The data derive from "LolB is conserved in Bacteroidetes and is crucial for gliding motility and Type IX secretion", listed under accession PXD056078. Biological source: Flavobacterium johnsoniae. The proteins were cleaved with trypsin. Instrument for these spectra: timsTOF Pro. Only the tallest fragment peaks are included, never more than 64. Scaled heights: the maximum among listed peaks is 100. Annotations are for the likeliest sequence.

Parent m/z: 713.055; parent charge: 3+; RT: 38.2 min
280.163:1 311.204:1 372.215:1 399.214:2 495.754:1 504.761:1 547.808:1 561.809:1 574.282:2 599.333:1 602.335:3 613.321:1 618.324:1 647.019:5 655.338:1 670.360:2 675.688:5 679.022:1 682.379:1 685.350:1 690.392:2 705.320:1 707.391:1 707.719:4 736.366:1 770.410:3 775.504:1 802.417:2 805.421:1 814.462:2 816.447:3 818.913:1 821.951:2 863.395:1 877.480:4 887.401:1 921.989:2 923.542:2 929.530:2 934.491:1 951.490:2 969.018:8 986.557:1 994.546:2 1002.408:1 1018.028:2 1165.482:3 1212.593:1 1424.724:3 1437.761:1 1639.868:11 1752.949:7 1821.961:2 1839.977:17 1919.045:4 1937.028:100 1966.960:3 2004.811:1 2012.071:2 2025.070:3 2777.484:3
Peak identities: [(1937.03, "y(19)"), (1839.98, "y(18)"), (1639.87, "y(16)"), (969.02, "y(19) 2+"), (1752.95, "y(17)"), (1919.05, "y(19)-H2O"), (816.45, "y(8)"), (951.49, "b(19)-H2O 2+"), (1821.96, "y(18)-H2O"), (929.53, "y(9)"), (802.42, "b(16)-NH3 2+"), (280.16, "b(3)-H2O"), (599.33, "b(6)"), (682.38, "b(7)-H2O"), (1437.76, "y(14)"), (986.56, "y(10)")]
Peptide: LSPSLTTVSQHGIEIGEVAAK (confidence 0.90)
Modified residues: none; Chemical formula: C93H157N25O32; Theoretical neutral mass: 2136.1426 Da; Share of listed intensity explained: 65%; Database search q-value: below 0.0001; Measured neutral mass: 2136.143 Da; Order not fixed by the main ion series: L1-S2, V8-H11, E14-K21